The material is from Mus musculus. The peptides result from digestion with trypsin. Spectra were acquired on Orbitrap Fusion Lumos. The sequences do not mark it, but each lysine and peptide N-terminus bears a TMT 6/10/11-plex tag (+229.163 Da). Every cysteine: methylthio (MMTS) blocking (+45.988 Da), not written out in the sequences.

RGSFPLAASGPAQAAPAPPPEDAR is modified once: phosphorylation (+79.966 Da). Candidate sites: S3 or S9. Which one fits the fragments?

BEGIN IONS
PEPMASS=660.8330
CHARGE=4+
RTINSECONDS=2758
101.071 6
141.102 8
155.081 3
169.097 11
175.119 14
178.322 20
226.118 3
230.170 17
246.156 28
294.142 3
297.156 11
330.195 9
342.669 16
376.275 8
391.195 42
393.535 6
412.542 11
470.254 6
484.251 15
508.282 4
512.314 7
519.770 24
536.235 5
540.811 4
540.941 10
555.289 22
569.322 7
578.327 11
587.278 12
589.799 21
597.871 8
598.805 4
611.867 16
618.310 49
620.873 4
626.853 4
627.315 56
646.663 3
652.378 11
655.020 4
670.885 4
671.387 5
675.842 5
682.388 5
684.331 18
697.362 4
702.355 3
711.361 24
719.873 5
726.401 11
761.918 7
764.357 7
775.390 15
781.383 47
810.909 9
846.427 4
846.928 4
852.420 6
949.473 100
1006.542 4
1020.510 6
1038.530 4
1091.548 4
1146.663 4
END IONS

The site turns out to be S3: RGS[Phospho]FPLAASGPAQAAPAPPPEDAR. A modification at S3 accounts for b6^2 at 484.251, b7^2 at 519.770 and b8^2 at 555.289, whereas one at S9 does not.

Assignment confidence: near certain
Fragment assignments:
imm. Q	101.07
PA-CO internal	141.10
GP internal	155.08
PA internal	169.10
y1	175.12
GPA internal	226.12
whole tag	230.17
y2	246.16
y5^2	294.14
PAQ internal	297.16
b4-H3PO4^2	330.20
y6^2	342.67
y7^2	391.20
b6^2	484.25
b3-H3PO4	512.31
b7^2	519.77
PPPED internal	536.24
b8^2	555.29
b10-H3PO4^2	578.33
y5	587.28
b9-H2O^2	589.80
b9^2	598.81
b10-H2O^2	618.31
b11-H3PO4^2	626.85
b10^2	627.32
b11^2	675.84
y6	684.33
b12-H2O^2	702.36
b12^2	711.36
b13-H3PO4^2	726.40
b14-H3PO4^2	761.92
y7-NH3	764.36
b13^2	775.39
y7	781.38
b14^2	810.91
b15^2	846.43
b15^2 M+1	846.93
y8	852.42
y9	949.47
y10	1020.51
b7	1038.53
y11	1091.55